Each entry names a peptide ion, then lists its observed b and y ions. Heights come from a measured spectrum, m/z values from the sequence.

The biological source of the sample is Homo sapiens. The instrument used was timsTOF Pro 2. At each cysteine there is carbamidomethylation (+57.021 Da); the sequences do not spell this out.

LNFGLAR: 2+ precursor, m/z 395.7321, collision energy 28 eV
246.156 25 y2
359.240 29 y3
375.203 3 b3
416.262 76 y4
432.224 28 b4
563.330 100 y5
677.373 69 y6

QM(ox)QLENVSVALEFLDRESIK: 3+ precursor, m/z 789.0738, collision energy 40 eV
276.101 20 b2
404.160 28 b3
476.271 24 y4
504.280 27 y8^2
517.244 28 b4
568.801 30 y9^2
625.343 31 y10^2
632.373 45 y5
646.286 21 b5
660.862 20 y11^2
710.396 31 y12^2
747.400 13 y6
753.912 46 y13^2
760.329 16 b6
803.446 20 y14^2
859.398 15 b7
860.467 100 y15^2
860.484 25 y7
924.989 76 y16^2
945.475 38 b16^2
946.430 22 b8
981.531 25 y17^2
1007.552 16 y8
1045.560 34 y18^2
1116.535 28 b10
1119.078 25 y19^2
1136.595 28 y9
1229.620 3 b11
1249.679 24 y10
1320.716 20 y11
1506.816 8 y13
1605.885 14 y14

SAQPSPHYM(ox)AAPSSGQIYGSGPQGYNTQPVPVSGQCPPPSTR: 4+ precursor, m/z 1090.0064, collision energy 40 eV
327.682 94 y6^2
407.697 62 y7^2
500.237 53 y9^2
543.753 33 y10^2
557.304 27 y5
579.256 54 b11^2
641.814 100 y12^2
654.357 49 y6
714.814 53 b14^2
739.875 42 y14^2
807.354 42 b16^2
814.388 21 y7
854.428 43 y16^2
863.896 45 b17^2
945.428 51 b18^2
973.939 27 b19^2
999.468 23 y9
1017.455 55 b20^2
1086.467 20 b10
1086.500 18 y10
1134.047 4 y21^2
1157.504 19 b11
1158.521 19 b23^2
1234.585 28 y24^2
1268.563 30 b25^2
1282.621 50 y12
1316.116 26 y25^2
1325.585 27 b26^2
1381.689 22 y13
1440.138 63 b28^2
1478.742 20 y14
1538.199 27 b30^2

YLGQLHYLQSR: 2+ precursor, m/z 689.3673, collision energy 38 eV
462.235 40 b4
503.294 51 y4
575.319 67 b5
666.357 69 y5
712.378 39 b6
803.416 100 y6
875.441 49 b7
916.500 38 y7
988.525 30 b8
1044.558 18 y8
1101.580 10 y9

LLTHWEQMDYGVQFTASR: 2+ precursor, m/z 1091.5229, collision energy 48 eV
434.236 67 y4
465.282 100 b4
581.304 57 y5
651.361 63 b5
709.363 69 y6
780.404 57 b6
808.431 46 y7
865.453 47 y8
908.462 31 b7
1028.516 60 y9
1154.530 66 b9
1531.685 59 y13

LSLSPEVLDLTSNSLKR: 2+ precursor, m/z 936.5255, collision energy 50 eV
314.207 5 b3
401.239 5 b4
416.298 37 y3
503.330 30 y4
617.373 52 y5
627.335 38 b6
704.405 74 y6
726.403 23 b7
805.453 30 y7
839.487 20 b8
918.537 75 y8
954.514 5 b9
1033.564 37 y9
1146.648 100 y10
1245.716 15 y11
1374.759 18 y12
1471.812 30 y13
1558.844 24 y14